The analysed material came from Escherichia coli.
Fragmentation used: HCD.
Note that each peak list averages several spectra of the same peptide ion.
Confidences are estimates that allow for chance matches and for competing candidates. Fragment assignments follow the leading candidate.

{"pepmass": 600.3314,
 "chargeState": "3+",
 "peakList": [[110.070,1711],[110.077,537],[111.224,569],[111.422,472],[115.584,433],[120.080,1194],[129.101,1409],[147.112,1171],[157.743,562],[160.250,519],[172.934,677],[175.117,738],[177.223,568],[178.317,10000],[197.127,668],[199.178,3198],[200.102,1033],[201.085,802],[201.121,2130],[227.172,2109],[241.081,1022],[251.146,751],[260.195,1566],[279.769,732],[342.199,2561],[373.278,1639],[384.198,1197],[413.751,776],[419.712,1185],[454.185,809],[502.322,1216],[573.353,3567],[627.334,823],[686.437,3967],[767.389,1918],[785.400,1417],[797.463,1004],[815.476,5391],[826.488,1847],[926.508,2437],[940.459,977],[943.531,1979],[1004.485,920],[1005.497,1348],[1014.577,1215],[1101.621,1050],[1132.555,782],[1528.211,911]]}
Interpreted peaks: 147.11 is y1, 260.20 is y2, 373.28 is y3, 502.32 is y4, 573.35 is y5, 686.44 is y6, 815.48 is y7, 943.53 is y8, 1014.58 is y9, 1101.62 is y10, 227.17 is b2, 342.20 is b3, 627.33 is b6, 785.40 is b8, 129.10 is y1-H2O, 797.46 is y7-H2O, 926.51 is y8-NH3, 767.39 is b8-H2O, 199.18 is a2, 200.10 is internal-AQ, 201.09 is internal-AE
Best match: ILDIGDASAQELAEILK
How sure: 99%
Modifications: none
Intensity explained: 55%
Protein's organism: Escherichia coli